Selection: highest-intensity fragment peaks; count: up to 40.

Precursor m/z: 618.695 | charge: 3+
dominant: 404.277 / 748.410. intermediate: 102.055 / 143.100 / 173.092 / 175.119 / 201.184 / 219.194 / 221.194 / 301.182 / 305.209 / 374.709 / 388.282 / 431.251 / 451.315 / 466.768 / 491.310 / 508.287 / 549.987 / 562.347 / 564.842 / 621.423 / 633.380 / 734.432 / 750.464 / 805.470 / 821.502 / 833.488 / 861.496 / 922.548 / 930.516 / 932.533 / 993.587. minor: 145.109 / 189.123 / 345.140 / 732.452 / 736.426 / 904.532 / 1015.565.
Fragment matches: 748.410 b4; 404.277 b1; 861.496 b5; 932.533 b6; 305.209 whole tag; 833.488 b10(2+); 750.464 y4; 993.587 y7; 922.548 y6; 621.423 y3; 821.502 y5; 102.055 E immonium; 491.310 b2; 562.347 int. EK[iTRAQ8plex]; 734.432 int. TAEK[iTRAQ8plex]; 173.092 int. AT; 189.123 y2; 1015.565 b7-H2O; 904.532 y6-H2O; 732.452 y4-H2O; 345.140 int. SQE
Potential peptides: {"[iTRAQ8plex]-VSQEIATAEK[iTRAQ8plex]VA": 0.99}
Modifications: an iTRAQ 8-plex tag on the N-terminus and an iTRAQ 8-plex tag on K10
Calculated monoisotopic mass: 1853.0720 Da
Share of listed intensity explained: 63%
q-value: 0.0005
Protein match: anthranilate phosphoribosyltransferase (PTTT1_LOCUS18521, A0A8J9X1S0)
Location: 346-357
Species: Phaeodactylum tricornutum
Residues the ladder does not order: Q3-E4, V11-A12

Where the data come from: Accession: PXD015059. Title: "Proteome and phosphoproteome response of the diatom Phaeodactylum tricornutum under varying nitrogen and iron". The specimen is from Phaeodactylum tricornutum. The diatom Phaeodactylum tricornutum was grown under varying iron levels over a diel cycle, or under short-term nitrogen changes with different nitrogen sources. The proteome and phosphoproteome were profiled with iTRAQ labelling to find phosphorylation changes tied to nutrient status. Recorded for this sample: material: cells. Cleaved with trypsin. Run on LTQ Orbitrap Velos.